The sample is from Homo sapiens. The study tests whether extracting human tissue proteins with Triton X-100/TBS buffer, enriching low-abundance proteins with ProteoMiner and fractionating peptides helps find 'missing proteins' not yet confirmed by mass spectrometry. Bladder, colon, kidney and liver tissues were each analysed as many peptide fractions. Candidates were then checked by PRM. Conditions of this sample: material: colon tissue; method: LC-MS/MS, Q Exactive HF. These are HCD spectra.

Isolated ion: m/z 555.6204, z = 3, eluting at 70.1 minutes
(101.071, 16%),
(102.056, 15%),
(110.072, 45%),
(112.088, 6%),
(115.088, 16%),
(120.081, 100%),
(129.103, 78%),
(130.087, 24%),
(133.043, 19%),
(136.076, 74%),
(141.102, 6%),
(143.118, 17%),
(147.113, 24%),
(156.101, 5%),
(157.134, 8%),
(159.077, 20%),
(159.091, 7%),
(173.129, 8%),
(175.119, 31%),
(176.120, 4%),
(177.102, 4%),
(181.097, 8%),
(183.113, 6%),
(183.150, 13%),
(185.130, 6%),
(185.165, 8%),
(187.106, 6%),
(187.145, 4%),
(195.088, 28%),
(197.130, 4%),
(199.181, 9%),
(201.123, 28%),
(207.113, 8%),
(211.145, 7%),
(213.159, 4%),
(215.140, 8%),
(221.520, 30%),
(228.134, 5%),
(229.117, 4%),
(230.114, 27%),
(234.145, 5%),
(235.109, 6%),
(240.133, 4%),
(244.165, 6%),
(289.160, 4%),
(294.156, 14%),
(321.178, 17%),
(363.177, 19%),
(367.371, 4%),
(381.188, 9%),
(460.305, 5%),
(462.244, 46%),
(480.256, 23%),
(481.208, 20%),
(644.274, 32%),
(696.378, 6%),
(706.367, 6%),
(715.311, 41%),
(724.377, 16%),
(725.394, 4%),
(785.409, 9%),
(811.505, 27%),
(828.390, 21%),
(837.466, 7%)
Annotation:
120.08 F immonium
129.10 y1-H2O
136.08 Y immonium
462.24 b5-H2O
110.07 H immonium
715.31 y6
644.27 y5
195.09 b2
147.11 y1
130.09 y1-NH3
480.26 b5
828.39 y7
481.21 y4
363.18 b4-H2O
133.04 C(cam) immonium
321.18 y3
724.38 b7
294.16 b3
381.19 b4
157.13 int. LA-CO
207.11 int. AY-CO
837.47 b8
185.13 int. LA
706.37 b7-H2O
235.11 int. AY
187.11 int. VS
234.15 y2
289.16 b6^2+
197.13 int. VP
Suggested sequence: GHVSVPFLLAYC[Carbamidomethyl]SSK (very high, 99%)
Modified residues: carbamidomethylation on C12
Chemical formula: C76H117N19O21S
Intensity explained: 65%
Cleavages seen: 13 of 14
Source protein: Estradiol 17-beta-dehydrogenase 11 (HSD17B11, Q8NBQ5)
Neutral mass: 1663.839 Da
Residues the ladder does not order: G1-H2